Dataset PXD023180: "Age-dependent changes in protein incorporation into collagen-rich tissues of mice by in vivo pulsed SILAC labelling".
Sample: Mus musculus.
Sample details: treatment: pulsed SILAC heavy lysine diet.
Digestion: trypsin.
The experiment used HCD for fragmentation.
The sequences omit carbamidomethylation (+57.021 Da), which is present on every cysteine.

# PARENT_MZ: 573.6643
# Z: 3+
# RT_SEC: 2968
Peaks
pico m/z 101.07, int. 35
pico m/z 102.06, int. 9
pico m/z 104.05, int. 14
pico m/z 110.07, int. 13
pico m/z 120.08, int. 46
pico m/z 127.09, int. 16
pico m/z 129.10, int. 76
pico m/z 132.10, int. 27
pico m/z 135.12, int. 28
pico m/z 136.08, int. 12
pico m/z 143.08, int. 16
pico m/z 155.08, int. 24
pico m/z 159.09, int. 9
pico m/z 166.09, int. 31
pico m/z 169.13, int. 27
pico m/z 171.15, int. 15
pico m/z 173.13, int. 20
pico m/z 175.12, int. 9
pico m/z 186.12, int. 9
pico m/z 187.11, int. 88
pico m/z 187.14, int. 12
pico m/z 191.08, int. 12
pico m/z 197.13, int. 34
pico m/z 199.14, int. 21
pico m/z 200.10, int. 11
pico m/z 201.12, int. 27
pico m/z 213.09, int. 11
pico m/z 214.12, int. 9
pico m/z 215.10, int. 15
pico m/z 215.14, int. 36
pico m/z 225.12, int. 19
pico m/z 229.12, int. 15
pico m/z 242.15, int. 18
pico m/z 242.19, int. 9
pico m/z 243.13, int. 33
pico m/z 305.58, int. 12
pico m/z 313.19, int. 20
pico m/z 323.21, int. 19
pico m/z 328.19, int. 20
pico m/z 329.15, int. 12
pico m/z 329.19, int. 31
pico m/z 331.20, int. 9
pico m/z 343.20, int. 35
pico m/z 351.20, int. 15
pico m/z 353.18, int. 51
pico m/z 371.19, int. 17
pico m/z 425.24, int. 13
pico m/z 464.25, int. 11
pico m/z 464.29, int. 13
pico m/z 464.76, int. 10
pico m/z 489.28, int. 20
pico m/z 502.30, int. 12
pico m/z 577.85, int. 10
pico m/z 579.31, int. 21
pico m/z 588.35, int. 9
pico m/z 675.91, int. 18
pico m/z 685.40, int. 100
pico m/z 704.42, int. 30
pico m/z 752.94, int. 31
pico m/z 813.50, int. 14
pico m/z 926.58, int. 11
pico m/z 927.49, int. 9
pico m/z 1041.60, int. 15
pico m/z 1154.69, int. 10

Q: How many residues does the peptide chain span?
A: Number of residues: 16.

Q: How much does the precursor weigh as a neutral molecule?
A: 1717.971 Da, found by subtracting 1.00728 from the m/z and multiplying the difference by 3.

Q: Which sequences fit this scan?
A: DVPGPVLDLKPVVTNR (0.99)

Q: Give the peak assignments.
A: 175.12 y1 +R, 489.28 y4 +VTN, 588.35 y5 +V, 685.40 y6 +P, 343.20 y6^2, 813.50 y7 +K, 926.58 y8 +L, 1041.60 y9 +D, 1154.69 y10 +L, 577.85 y10^2, 675.91 y12^2 +PV, 704.42 y13^2 +G, 752.94 y14^2 +P, 502.30 y14^3, 215.10 b2 +DV, 187.11 a2, 328.19 VLD internal, 351.20 VPGP internal, 425.24 PVLD internal, 579.31 PGPVLD internal